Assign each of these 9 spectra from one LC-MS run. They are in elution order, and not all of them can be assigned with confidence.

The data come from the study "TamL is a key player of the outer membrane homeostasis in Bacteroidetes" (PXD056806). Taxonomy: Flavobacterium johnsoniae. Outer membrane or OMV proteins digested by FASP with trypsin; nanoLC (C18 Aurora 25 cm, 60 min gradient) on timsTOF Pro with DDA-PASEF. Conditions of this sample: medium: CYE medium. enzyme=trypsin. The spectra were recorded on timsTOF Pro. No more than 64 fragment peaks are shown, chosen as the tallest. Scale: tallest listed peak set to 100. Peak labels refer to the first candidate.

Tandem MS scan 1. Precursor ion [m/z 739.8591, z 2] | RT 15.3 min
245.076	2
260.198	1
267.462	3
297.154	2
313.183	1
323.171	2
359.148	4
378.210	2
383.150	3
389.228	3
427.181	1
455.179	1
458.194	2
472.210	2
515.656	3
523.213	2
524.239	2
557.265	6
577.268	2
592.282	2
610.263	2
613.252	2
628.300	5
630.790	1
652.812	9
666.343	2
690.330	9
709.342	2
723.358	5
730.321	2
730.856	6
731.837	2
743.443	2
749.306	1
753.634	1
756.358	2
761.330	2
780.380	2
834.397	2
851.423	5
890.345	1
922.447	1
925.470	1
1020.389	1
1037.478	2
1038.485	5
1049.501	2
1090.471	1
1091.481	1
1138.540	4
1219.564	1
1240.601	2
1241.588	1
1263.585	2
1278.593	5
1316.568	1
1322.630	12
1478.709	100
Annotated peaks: {"y2": 260.20, "b4-H2O": 323.17, "b6": 557.27, "b7": 628.30, "y12-H2O++": 652.81, "y5": 666.34, "y13++": 690.33, "y6": 723.36, "p-H2O++": 730.86, "b8": 756.36, "y7-NH3": 834.40, "y7": 851.42, "y8": 922.45, "y9": 1037.48, "b11": 1090.47, "b11 isotope": 1091.48, "y10": 1138.54, "y12": 1322.63, "p": 1478.71}
Leading candidate: VGT[-18.0106]TTDAQGNYEIK (about even, 45%) / VGTT[-18.0106]TDAQGNYEIK (about even, 45%)
These differ only in where the modification sits.
Taxon: Flavobacterium johnsoniae

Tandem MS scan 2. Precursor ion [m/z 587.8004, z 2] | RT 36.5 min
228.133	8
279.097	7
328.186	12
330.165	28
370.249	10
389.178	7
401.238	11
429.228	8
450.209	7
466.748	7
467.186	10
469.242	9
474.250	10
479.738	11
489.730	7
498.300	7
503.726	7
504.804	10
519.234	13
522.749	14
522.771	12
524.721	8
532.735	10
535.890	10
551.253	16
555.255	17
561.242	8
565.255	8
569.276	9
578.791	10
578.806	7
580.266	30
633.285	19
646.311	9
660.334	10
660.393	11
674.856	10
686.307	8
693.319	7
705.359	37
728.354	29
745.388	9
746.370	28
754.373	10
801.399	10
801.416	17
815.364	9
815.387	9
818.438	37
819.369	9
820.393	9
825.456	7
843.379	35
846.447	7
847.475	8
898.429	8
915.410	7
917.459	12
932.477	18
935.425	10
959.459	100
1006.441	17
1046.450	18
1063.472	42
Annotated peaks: {"b3": 330.17, "a4": 401.24, "b4": 429.23, "y4": 519.23, "p-H2O++": 578.79, "y5": 633.29, "y6-H2O": 728.35, "y6": 746.37}
Leading candidate: TLDVLNENQ[+0.9840]K (less likely, 35%) / TLDVLNEN[+0.9840]QK (less likely, 15%) / TLDVLN[+0.9840]ENQK (less likely, 5%) / something else (about even, 45%)
These differ only in where the modification sits.

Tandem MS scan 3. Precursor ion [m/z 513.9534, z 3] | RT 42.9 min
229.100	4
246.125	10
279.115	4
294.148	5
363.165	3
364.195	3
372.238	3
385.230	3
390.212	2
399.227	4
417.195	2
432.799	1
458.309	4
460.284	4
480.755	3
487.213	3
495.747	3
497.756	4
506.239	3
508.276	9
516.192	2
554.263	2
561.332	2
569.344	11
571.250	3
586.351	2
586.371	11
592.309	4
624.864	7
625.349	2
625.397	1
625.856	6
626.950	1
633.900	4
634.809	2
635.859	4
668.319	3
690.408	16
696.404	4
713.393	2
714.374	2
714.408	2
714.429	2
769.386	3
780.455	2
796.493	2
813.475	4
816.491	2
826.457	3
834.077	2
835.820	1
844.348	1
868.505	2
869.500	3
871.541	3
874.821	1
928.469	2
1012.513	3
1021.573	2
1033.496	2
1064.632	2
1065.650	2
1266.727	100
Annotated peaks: {"a2": 246.13, "y4": 458.31, "p-NH3+++": 508.28, "y11++": 569.34, "y6": 586.37, "y12-H2O++": 624.86, "y12-NH3++": 625.35, "y13++": 690.41, "y7": 714.43, "y9": 868.51, "y12": 1266.73}
Leading candidate: C[+57.0215]IELRPGQGAVIAR (almost certain, 99%)
Calculated mass: 1538.8351 Da
Error: +2.1 ppm
Cleavages seen: 7 of 13
Taxon: Flavobacterium johnsoniae
Residues the ladder does not order: L4-R5, P6-G7, G9-A10, V11-R14

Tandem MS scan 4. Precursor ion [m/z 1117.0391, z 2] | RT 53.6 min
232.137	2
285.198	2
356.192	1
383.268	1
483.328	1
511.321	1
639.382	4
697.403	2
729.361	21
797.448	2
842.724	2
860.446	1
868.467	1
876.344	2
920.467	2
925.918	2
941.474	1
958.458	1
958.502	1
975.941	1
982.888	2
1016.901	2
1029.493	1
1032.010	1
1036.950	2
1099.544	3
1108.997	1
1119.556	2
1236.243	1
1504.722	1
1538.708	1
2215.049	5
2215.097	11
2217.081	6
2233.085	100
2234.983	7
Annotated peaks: {"y2": 232.14, "b4": 383.27, "a5": 483.33, "b5": 511.32, "b6": 639.38, "y8": 729.36, "b8": 797.45, "y18++": 925.92, "y10": 958.46, "y20++": 1032.01, "b14": 1504.72, "p": 2233.09}
Leading candidate: GLIVQQGTDDFTTQPTGNAGGR (about even, 40%) / something else (about even, 60%)

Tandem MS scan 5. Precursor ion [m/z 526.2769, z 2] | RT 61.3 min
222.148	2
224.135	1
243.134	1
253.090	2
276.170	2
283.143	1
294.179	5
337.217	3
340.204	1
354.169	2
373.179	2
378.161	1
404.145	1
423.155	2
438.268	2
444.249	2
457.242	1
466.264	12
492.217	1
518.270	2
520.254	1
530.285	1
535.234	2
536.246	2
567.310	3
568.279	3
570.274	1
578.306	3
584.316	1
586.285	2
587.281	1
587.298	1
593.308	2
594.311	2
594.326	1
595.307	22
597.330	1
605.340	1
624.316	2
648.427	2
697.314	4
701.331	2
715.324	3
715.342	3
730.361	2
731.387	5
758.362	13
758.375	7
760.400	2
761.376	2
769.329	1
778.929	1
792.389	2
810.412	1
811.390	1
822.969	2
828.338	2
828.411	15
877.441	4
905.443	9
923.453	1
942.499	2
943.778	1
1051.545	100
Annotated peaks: no ion series assigned
Leading candidate: no confident match

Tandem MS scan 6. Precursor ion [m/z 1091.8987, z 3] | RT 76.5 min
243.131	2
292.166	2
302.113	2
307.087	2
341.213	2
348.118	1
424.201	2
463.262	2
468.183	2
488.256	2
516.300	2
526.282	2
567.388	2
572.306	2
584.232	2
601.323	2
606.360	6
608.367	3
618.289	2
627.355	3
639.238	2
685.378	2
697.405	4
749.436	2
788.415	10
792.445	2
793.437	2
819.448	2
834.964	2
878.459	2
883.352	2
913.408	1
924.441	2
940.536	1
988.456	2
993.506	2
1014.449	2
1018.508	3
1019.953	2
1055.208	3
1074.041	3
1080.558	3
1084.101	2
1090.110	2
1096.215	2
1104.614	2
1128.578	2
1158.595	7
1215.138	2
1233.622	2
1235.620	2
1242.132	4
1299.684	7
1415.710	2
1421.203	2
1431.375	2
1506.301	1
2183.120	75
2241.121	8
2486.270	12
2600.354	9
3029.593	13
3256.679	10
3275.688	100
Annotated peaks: {"y5": 606.36, "b7": 788.42, "y6": 792.45, "b9-H2O": 940.54, "b21++": 1128.58, "y20++": 1158.60, "y21++": 1215.14, "y27-H2O++": 1506.30, "y19-H2O": 2241.12, "y22": 2486.27, "y27": 3029.59}
Leading candidate: IMTSELLGLGLLDKADVQN[+0.9840]ENPEWPAYKK (about even, 40%) / IMTSELLGLGLLDKADVQ[+0.9840]NENPEWPAYKK (less likely, 30%) / IMTSELLGLGLLDKADVQNEN[+0.9840]PEWPAYKK (less likely, 15%) / something else (less likely, 15%)
These differ only in where the modification sits.

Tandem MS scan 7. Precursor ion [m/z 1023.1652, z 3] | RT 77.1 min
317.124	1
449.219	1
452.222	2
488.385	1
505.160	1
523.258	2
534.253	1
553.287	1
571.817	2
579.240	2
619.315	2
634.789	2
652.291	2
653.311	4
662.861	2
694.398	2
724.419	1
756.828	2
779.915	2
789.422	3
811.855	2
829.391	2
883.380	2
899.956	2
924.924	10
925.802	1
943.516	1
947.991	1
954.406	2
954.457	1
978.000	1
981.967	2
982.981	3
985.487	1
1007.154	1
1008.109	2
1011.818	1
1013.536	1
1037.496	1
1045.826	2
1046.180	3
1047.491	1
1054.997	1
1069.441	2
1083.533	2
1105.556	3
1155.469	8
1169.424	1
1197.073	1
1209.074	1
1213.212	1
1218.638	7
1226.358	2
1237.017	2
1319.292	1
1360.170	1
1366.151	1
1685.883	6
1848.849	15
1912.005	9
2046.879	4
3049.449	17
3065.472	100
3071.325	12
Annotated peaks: {"internal NAM": 317.12, "y3": 452.22, "y4": 523.26, "b10++": 553.29, "b5": 619.32, "y11++": 634.79, "y5": 652.29, "b7": 789.42, "b16++": 899.96, "y16++": 924.92, "b17-NH3++": 947.99, "y8": 954.41, "b10": 1105.56, "y10": 1155.47, "b11": 1218.64, "y16": 1848.85, "b17": 1912.01}
Leading candidate: DRFSIGINAMLPIQQNLSNGNMEANYR with an M+1 precursor (highly likely, 85%) / something else (less likely, 15%)
Calculated mass: 3065.4811 Da
Cleavages seen: 10 of 26
Taxon: Flavobacterium johnsoniae
Residues the ladder does not order: D1-I5, G6-I7, N8-M10, P12-N16, S18-N19, G20-M22, N25-R27

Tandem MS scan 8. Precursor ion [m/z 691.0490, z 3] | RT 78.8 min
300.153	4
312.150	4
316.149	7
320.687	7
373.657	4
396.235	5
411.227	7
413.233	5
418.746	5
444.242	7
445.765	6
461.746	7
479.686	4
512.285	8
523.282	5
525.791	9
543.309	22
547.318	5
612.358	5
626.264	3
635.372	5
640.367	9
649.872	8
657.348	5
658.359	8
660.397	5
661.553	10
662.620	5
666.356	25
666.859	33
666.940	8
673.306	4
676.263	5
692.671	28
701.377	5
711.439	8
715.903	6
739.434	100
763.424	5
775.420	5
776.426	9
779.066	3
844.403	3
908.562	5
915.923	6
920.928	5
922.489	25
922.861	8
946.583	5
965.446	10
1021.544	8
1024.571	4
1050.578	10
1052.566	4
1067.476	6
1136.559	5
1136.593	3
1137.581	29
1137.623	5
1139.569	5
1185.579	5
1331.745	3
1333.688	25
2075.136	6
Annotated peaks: {"internal N[+0.9840]IA": 300.15, "internal TDV": 316.15, "b6++": 320.69, "internal DVPV": 411.23, "b8++": 418.75, "b4": 444.24, "y8++": 461.75, "b10++": 525.79, "b5": 543.31, "y5": 547.32, "b6": 640.37, "y6": 660.40, "y12++": 666.86, "a7": 711.44, "b7": 739.43, "y7": 775.42, "y8": 922.49, "y9": 1021.54, "b10": 1050.58, "y10": 1136.59}
Leading candidate: VKTDVPVPVDVFN[+0.9840]IADITK (almost certain, 99%)
Calculated mass: 2070.1249 Da
Error: +0.1 ppm
Cleavages seen: 11 of 18
Residues the ladder does not order: V1-D4, A15-K19

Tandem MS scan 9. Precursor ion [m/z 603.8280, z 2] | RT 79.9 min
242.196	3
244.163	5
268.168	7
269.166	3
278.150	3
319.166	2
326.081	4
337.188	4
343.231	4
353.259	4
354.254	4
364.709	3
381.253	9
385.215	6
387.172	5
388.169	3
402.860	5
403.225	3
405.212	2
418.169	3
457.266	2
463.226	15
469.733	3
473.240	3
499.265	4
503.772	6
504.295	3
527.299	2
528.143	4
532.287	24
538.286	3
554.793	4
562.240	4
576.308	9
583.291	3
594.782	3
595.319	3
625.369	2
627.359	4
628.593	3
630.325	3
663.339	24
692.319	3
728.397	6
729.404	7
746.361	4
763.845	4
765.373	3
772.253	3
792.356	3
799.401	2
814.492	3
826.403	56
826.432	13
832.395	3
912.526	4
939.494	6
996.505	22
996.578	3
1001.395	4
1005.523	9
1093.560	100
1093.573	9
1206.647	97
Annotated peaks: {"b3": 268.17, "b4": 381.25, "y4": 463.23, "y10-H2O++": 538.29, "y5": 576.31, "p-NH3++": 595.32, "y6": 663.34, "y7": 826.40, "y8": 939.49, "y9": 996.51, "y10": 1093.56, "p": 1206.65}
Leading candidate: IPGIYSLSNSR (almost certain, 99%)
Calculated mass: 1205.6404 Da
Error: +0.8 ppm
Cleavages seen: 7 of 10
Taxon: Flavobacterium johnsoniae
Residues the ladder does not order: S8-R11